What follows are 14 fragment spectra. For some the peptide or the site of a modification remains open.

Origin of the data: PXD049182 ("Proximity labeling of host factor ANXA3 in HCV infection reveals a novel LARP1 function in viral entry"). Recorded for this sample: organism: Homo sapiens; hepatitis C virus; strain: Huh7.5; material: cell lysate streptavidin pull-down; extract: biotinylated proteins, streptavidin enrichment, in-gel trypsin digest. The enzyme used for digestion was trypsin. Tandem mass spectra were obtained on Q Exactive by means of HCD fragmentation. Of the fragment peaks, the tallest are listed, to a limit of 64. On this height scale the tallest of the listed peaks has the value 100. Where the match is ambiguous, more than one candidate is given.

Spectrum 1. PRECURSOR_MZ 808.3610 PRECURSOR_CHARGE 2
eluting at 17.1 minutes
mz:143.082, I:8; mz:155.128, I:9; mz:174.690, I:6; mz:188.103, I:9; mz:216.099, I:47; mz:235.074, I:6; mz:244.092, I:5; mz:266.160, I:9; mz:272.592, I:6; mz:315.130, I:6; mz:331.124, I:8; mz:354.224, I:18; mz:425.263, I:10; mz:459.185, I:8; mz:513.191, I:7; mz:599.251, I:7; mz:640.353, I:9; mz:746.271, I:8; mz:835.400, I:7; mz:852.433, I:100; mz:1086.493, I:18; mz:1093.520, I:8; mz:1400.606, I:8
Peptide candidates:
1. NTDQASM(ox)PDNTAAQK(+8)	99%
PTMs: oxidation on M7 and a heavy SILAC label on K15; Molecular formula: C56[13C]6H102N18[15N]2O28S; Explained intensity: 87%; Observed mass: 1614.707 Da
Peaks accounted for:
  155.13 y1
  354.22 y3
  425.26 y4
  640.35 y6
  852.43 y8
  1086.49 y10
  216.10 b2
  331.12 b3
  459.19 b4
  266.16 y2-NH3
  835.40 y8-NH3
  513.19 b5-NH3
  188.10 a2
  143.08 internal-AA
  235.07 internal-SM(ox)
  244.09 internal-DQ
  315.13 internal-DQA

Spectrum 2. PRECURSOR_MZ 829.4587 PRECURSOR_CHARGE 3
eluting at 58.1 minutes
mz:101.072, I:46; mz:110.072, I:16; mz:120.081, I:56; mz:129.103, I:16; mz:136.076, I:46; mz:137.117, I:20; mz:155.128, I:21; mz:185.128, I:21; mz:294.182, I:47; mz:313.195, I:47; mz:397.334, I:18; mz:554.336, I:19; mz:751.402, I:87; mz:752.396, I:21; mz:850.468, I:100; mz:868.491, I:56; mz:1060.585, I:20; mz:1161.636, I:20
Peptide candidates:
1. VALR(+10)GEDVPLTEQTVSQVLQSAK(+8)	90%
PTMs: a heavy SILAC label on R4 and a heavy SILAC label on K23; Molecular formula: C94[13C]12H182N24[15N]6O37; Explained intensity: 67%; Observed mass: 2485.354 Da
Peaks accounted for:
  155.13 y1
  313.20 y3
  554.34 y5
  868.49 y8
  751.40 b7
  850.47 b8
  1060.59 b10
  1161.64 b11
  137.12 y1-H2O
  185.13 internal-AL
  101.07 imm(Q)

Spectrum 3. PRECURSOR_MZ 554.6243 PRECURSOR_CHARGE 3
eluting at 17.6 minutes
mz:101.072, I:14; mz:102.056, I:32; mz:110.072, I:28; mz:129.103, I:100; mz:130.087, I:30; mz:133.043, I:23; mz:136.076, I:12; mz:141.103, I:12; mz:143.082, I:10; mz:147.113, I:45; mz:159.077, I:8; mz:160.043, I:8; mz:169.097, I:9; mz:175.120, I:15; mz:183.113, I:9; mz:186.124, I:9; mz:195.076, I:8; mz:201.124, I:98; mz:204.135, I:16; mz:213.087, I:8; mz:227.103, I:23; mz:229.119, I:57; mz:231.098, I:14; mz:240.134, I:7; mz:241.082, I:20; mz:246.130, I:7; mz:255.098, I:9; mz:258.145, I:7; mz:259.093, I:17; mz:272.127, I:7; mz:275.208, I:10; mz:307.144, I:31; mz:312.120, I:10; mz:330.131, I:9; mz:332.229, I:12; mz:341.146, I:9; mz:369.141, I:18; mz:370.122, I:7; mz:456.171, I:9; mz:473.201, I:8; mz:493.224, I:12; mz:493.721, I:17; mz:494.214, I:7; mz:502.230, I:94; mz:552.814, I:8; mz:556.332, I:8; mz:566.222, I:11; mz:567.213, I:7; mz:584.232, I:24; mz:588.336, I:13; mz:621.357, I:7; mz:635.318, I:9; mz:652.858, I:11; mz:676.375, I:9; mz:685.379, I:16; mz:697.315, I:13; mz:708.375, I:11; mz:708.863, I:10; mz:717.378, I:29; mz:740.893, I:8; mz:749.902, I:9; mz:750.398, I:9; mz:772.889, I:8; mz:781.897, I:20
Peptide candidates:
1. VEEEAAQKNM(ox)ALK(cam)K	40%
2. VEEEAAQK(cam)NM(ox)ALKK	30%
3. anything else	30%
Observed mass: 1660.851 Da
Peaks accounted for (first sequence):
  147.11 y1
  332.23 y2
  552.81 y9^2+
  588.34 y10^2+
  652.86 y11^2+
  717.38 y12^2+
  781.90 y13^2+
  229.12 b2
  129.10 y1-H2O
  130.09 y1-NH3
  556.33 y10-CH4SO^2+
  685.38 y12-CH4SO^2+
  708.38 y12-H2O^2+
  708.86 y12-NH3^2+
  749.90 y13-CH4SO^2+
  772.89 y13-H2O^2+
  201.12 a2
  272.13 internal-EAA
  312.12 internal-EEA-H2O
  330.13 internal-EEA
  101.07 imm(Q)
  102.06 imm(E)
  750.40 y13-CH4SO^2+ isotope

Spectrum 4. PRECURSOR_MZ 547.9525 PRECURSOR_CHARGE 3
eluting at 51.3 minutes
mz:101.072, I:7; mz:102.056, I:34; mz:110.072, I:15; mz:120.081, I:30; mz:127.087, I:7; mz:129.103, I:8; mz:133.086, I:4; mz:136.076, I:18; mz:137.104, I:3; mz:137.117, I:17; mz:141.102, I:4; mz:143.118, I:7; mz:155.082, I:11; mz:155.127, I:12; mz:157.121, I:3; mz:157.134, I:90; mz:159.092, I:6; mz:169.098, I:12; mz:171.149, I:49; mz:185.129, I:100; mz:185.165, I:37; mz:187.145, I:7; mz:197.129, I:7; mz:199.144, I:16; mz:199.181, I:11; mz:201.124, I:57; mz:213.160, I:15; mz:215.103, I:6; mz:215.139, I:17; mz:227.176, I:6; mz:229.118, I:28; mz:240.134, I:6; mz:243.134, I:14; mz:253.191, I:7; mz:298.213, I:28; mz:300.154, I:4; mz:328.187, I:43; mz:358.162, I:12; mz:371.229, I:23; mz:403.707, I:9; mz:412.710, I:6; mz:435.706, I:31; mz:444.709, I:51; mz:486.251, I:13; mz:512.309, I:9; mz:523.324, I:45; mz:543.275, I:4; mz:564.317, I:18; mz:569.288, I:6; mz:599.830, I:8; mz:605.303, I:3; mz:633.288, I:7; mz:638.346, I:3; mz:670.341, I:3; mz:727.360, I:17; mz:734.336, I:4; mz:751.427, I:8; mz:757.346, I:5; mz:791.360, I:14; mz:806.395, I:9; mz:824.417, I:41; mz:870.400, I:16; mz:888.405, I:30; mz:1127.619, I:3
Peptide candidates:
1. AILVDLEPGTM(ox)DSVR(+10)	99%
PTMs: oxidation on M11 and a heavy SILAC label on R15; Molecular formula: C63[13C]6H118N14[15N]4O25S; Explained intensity: 51%; Observed mass: 1640.836 Da
Peaks accounted for:
  371.23 y3
  486.25 y4
  633.29 y5
  734.34 y6
  791.36 y7
  888.41 y8
  444.71 y8^2+
  185.13 b2
  298.21 b3
  512.31 b5
  569.29 y5-CH4SO
  670.34 y6-CH4SO
  727.36 y7-CH4SO
  824.42 y8-CH4SO
  870.40 y8-H2O
  412.71 y8-CH4SO^2+
  435.71 y8-H2O^2+
  157.13 a2
  328.19 internal-LVD
  358.16 internal-DLE
  102.06 imm(E)

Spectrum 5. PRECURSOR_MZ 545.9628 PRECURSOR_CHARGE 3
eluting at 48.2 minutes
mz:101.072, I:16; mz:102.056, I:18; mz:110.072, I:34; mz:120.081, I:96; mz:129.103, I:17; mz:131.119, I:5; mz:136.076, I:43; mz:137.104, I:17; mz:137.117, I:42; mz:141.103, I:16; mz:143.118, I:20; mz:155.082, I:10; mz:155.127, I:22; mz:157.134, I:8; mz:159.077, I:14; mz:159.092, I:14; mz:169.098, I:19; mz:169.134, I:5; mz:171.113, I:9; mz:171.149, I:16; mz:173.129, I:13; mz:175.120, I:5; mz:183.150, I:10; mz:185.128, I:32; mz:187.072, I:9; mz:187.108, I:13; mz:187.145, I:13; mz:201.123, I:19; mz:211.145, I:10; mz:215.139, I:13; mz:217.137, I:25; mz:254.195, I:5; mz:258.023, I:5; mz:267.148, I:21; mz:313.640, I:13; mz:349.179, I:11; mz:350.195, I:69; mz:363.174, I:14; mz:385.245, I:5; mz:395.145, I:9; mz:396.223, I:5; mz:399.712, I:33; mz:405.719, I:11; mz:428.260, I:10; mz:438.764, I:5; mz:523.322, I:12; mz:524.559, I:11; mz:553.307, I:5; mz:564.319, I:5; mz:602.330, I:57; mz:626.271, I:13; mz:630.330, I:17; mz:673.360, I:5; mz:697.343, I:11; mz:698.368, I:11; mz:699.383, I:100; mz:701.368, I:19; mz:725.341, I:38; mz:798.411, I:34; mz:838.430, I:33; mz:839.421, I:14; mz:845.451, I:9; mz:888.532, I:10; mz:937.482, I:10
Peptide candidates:
1. LC(cam)SAHGVLVPGGFGVR(+10)	85%
2. anything else	15%
PTMs: carbamidomethylation on C2 and a heavy SILAC label on R16; Molecular formula: C66[13C]6H116N18[15N]4O19S; Explained intensity: 44%; Observed mass: 1634.867 Da
Peaks accounted for:
  185.13 y1
  171.11 y3^2+
  602.33 y6
  699.38 y7
  350.20 y7^2+
  626.27 b6
  313.64 b6^2+
  725.34 b7
  363.17 b7^2+
  838.43 b8
  697.34 a7
  155.08 internal-PG
  159.08 internal-SA
  110.07 imm(H)
  120.08 imm(F)

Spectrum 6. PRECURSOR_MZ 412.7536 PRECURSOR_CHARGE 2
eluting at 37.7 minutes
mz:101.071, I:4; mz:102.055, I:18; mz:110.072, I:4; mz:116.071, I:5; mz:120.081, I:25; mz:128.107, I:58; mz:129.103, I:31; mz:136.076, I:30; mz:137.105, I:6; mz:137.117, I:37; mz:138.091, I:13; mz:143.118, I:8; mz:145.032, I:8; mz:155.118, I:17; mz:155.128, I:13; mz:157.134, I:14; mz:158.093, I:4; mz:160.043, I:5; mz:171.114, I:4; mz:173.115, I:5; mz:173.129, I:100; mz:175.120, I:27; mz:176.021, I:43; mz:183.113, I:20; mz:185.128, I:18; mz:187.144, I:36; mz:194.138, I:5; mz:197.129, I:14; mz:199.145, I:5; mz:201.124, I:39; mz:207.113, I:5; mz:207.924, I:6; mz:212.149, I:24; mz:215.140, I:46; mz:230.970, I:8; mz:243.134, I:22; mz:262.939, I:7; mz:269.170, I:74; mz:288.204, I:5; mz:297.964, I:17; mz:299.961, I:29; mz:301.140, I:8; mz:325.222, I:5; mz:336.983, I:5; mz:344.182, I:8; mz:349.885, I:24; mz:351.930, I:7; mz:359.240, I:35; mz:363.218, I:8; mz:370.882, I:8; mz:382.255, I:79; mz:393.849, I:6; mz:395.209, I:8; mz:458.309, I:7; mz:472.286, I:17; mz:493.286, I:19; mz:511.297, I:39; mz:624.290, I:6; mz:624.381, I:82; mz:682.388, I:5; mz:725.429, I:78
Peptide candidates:
1. VTLELGGK(+8)	99%
PTMs: a heavy SILAC label on K8; Molecular formula: C30[13C]6H65N7[15N]2O12; Explained intensity: 59%; Observed mass: 823.493 Da
Peaks accounted for:
  155.13 y1
  212.15 y2
  269.17 y3
  382.26 y4
  511.30 y5
  624.38 y6
  725.43 y7
  363.22 y7^2+
  201.12 b2
  137.12 y1-H2O
  194.14 y2-H2O
  493.29 y5-H2O
  183.11 b2-H2O
  173.13 a2
  143.12 internal-LG-CO
  171.11 internal-LG
  187.14 internal-TL-CO
  197.13 internal-TL-H2O
  215.14 internal-TL
  243.13 internal-LE
  344.18 internal-TLE
  102.06 imm(E)

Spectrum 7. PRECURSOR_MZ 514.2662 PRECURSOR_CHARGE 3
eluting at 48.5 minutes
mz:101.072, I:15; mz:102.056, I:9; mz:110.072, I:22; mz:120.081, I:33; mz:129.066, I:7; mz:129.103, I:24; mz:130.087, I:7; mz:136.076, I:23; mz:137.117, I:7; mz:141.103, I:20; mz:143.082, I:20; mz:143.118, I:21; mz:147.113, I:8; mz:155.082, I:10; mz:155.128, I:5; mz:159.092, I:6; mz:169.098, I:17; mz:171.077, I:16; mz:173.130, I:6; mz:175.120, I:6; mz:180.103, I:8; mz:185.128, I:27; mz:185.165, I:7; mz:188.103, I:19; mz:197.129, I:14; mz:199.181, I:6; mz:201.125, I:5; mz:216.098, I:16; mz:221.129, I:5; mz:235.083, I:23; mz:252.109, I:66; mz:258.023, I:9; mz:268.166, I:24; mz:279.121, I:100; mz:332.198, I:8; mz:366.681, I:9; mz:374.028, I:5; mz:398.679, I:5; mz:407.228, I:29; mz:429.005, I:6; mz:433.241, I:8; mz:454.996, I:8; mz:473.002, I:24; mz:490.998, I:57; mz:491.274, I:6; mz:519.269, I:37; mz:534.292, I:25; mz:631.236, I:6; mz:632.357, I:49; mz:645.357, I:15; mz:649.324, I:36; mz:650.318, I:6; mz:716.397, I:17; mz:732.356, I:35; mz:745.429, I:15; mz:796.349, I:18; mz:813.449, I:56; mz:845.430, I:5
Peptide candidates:
1. NHPGLLLM(ox)DTTFR(+10)	99%
PTMs: oxidation on M8 and a heavy SILAC label on R13; Molecular formula: C61[13C]6H107N15[15N]4O20S; Explained intensity: 41%; Observed mass: 1539.777 Da
Peaks accounted for:
  185.13 y1
  332.20 y2
  433.24 y3
  534.29 y4
  649.32 y5
  796.35 y6
  398.68 y6^2+
  252.11 b2
  519.27 b5
  632.36 b6
  745.43 b7
  732.36 y6-CH4SO
  366.68 y6-CH4SO^2+
  235.08 b2-NH3
  491.27 a5
  268.17 internal-PGL
  110.07 imm(H)
  120.08 imm(F)

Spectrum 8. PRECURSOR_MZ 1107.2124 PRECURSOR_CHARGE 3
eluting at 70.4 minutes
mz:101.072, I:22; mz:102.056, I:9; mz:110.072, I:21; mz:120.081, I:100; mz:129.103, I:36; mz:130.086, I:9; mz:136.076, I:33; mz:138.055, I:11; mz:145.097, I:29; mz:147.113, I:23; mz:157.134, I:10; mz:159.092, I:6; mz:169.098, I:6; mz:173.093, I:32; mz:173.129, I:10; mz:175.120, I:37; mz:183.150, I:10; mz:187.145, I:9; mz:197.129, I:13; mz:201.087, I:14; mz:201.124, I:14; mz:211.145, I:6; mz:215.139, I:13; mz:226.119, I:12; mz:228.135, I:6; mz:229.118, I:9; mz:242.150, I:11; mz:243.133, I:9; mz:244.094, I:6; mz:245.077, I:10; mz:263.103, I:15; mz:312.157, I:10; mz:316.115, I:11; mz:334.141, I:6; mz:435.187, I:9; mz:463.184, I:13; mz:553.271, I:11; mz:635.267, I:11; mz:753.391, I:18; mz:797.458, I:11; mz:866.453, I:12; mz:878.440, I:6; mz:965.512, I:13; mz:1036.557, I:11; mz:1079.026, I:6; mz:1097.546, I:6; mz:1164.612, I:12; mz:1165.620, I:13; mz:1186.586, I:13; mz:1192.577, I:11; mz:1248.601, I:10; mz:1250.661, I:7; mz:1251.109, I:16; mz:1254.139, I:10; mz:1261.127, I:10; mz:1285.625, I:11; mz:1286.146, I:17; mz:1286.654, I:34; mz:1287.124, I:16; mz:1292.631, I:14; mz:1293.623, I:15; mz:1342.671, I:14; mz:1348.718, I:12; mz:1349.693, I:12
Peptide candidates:
1. TAFDEAIAELDTLSEESYKDSTLIM(ox)Q(deam)LLR	50%
2. TAFDEAIAELDTLSEESYKDSTLIM(ox)QLLR with an M+1 precursor	5%
3. anything else	45%
Observed mass: 3318.615 Da
Peaks accounted for (first sequence):
  175.12 y1
  1186.59 y20^2+
  1251.11 y21^2+
  1286.65 y22^2+
  173.09 b2
  435.19 b4
  635.27 b6
  145.10 a2
  316.12 internal-DEA
  334.14 internal-AFD
  463.18 internal-AFDE
  102.06 imm(E)
  120.08 imm(F)
  136.08 imm(Y)

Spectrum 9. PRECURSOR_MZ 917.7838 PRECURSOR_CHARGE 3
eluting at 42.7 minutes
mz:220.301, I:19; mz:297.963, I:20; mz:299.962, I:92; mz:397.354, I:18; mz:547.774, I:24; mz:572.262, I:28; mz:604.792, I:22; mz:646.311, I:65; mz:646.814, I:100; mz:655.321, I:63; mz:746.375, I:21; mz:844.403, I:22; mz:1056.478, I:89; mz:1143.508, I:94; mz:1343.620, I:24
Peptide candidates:
1. TNHIGHTGYLNTVTVSPDGSLC(cam)ASGGK(+8)	90%
PTMs: carbamidomethylation on C22 and a heavy SILAC label on K27; Molecular formula: C109[13C]6H183N33[15N]2O41S; Explained intensity: 79%; Observed mass: 2750.330 Da
Peaks accounted for:
  844.40 y9
  1056.48 y11
  1143.51 y12
  572.26 y12^2+
  1343.62 y14
  547.77 b10^2+
  604.79 b11^2+
  655.32 b12^2+
  646.31 b12-H2O^2+
  646.81 b12-NH3^2+
  746.38 b14-H2O^2+

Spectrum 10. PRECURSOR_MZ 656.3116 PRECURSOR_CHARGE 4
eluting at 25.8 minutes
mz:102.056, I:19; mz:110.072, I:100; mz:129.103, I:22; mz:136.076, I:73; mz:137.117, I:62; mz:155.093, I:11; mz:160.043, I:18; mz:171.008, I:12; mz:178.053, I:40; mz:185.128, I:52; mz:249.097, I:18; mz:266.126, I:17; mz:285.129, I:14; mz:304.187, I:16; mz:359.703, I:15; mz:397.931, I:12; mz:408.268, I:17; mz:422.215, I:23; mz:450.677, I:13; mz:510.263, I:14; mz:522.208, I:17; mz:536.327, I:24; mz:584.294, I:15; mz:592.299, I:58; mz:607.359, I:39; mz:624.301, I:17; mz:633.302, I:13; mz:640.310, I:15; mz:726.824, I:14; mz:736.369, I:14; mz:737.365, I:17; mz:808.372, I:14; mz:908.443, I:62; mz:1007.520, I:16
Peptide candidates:
1. HQGVM(ox)VGMGQK(+8)DC(cam)YVGDEAQSK(+8)R(+10)	65%
2. HQGVMVGM(ox)GQK(+8)DC(cam)YVGDEAQSK(+8)R(+10)	35%
Observed mass: 2621.217 Da
Peaks accounted for (first sequence):
  185.13 y1
  408.27 y3
  536.33 y4
  607.36 y5
  304.19 y5^2+
  908.44 y8
  1007.52 y9
  633.30 y16^3+
  266.13 b2
  422.22 b4
  285.13 b5^2+
  726.82 b13^2+
  359.70 y6-H2O^2+
  249.10 b2-NH3
  640.31 p-CH4SO^4+
  102.06 imm(E)
  110.07 imm(H)
  136.08 imm(Y)

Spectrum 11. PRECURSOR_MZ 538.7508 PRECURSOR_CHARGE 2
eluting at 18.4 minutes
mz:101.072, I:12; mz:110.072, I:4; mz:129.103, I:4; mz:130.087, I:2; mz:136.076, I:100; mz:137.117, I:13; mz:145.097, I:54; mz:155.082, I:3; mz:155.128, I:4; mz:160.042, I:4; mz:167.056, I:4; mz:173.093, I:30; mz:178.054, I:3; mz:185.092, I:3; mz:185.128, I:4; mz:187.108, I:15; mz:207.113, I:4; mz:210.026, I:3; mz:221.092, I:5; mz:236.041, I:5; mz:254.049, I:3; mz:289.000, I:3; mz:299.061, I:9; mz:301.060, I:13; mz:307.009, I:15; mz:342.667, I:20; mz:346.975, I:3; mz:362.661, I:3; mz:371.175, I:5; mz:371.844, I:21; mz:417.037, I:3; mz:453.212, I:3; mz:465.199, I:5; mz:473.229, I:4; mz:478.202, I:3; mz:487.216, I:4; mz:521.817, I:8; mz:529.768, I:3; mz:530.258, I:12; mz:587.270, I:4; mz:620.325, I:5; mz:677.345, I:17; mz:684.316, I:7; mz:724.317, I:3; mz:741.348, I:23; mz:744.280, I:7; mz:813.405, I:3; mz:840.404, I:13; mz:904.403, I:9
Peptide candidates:
1. TAYGPNGM(ox)NK(+8)	99%
PTMs: oxidation on M8 and a heavy SILAC label on K10; Molecular formula: C38[13C]6H69N11[15N]2O16S; Explained intensity: 61%; Observed mass: 1075.487 Da
Peaks accounted for:
  155.13 y1
  473.23 y4
  587.27 y5
  684.32 y6
  342.67 y6^2+
  741.35 y7
  371.18 y7^2+
  904.40 y8
  173.09 b2
  137.12 y1-H2O
  620.33 y6-CH4SO
  677.35 y7-CH4SO
  724.32 y7-NH3
  362.66 y7-NH3^2+
  155.08 b2-H2O
  145.10 a2
  221.09 internal-YG
  136.08 imm(Y)

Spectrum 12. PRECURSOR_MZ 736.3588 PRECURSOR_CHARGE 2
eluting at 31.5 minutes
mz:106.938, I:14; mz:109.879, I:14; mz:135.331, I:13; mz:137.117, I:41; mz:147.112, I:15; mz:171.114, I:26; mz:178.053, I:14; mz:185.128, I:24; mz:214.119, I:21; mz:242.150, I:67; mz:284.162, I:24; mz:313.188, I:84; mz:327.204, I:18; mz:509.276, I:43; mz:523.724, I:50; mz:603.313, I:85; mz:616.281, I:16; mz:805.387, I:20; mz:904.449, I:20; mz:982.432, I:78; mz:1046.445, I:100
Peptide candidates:
1. VAAALPGM(ox)ESTQDR(+10)	80%
2. anything else	20%
Observed mass: 1470.703 Da
Peaks accounted for:
  185.13 y1
  616.28 y5
  1046.45 y9
  523.72 y9^2+
  171.11 b2
  242.15 b3
  313.19 b4
  214.12 internal-AAA
  327.20 internal-AAAL

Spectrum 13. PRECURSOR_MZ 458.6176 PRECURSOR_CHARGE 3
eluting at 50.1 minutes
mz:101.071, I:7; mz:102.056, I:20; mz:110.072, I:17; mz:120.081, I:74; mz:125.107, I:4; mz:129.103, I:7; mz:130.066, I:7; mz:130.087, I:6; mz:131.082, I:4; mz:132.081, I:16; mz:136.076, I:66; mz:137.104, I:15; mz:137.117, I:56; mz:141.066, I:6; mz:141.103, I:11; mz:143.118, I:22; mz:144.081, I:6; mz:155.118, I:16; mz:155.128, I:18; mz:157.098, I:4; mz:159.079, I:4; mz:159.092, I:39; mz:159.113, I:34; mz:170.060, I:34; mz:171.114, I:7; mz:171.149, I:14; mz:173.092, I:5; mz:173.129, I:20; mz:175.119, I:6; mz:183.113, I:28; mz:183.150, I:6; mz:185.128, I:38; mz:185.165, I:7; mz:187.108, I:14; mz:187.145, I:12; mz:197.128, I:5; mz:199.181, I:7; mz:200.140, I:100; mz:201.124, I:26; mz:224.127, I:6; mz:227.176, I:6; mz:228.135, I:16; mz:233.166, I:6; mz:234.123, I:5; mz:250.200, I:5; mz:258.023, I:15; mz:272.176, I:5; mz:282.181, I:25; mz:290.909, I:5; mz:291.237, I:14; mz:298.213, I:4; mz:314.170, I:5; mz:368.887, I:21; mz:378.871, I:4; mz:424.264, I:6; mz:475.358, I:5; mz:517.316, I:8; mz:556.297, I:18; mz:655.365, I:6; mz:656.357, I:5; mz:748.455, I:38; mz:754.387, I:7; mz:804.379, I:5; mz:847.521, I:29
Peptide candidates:
1. NILSVVGTDALK(+8)K(+8)	99%
PTMs: a heavy SILAC label on K12 and a heavy SILAC label on K13; Molecular formula: C48[13C]12H108N12[15N]4O19; Explained intensity: 27%; Observed mass: 1372.831 Da
Peaks accounted for:
  155.13 y1
  291.24 y2
  475.36 y4
  748.46 y7
  847.52 y8
  424.26 y8^2+
  517.32 y10^2+
  228.14 b2
  137.12 y1-H2O
  200.14 a2

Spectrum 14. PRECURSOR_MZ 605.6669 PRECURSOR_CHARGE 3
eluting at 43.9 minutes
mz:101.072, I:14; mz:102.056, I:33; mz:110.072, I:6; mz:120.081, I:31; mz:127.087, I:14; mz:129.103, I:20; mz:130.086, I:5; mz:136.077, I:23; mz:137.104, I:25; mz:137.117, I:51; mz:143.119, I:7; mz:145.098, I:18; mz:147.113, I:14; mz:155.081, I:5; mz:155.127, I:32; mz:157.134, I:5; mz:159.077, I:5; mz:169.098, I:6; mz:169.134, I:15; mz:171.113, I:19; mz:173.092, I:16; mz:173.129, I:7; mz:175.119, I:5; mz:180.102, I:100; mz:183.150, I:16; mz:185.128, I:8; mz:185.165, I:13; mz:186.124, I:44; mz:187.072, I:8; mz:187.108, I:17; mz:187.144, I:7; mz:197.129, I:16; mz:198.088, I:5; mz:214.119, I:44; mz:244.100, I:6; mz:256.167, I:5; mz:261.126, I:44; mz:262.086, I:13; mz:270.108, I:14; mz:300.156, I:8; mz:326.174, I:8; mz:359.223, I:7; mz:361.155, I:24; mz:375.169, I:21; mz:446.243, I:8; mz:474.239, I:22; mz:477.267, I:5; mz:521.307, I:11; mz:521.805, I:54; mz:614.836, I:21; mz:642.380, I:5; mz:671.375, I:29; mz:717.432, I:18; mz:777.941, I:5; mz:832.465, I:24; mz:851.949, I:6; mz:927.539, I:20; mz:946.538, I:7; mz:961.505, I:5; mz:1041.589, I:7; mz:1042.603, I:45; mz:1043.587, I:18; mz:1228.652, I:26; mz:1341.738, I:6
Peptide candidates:
1. IM(ox)NVIGEPIDER(+10)GPIK(+8)	99%
PTMs: oxidation on M2, a heavy SILAC label on R12 and a heavy SILAC label on K16; Molecular formula: C66[13C]12H133N15[15N]6O25S; Explained intensity: 45%; Observed mass: 1813.979 Da
Peaks accounted for:
  155.13 y1
  717.43 y6
  359.22 y6^2+
  832.47 y7
  1042.60 y9
  521.81 y9^2+
  1228.65 y11
  614.84 y11^2+
  1341.74 y12
  671.38 y12^2+
  777.94 y14^2+
  261.13 b2
  375.17 b3
  474.24 b4
  137.12 y1-H2O
  927.54 y8-H2O
  197.13 b2-CH4SO
  446.24 a4
  300.16 internal-IGE
  326.17 internal-PID
  361.16 internal-M(ox)NV
  102.06 imm(E)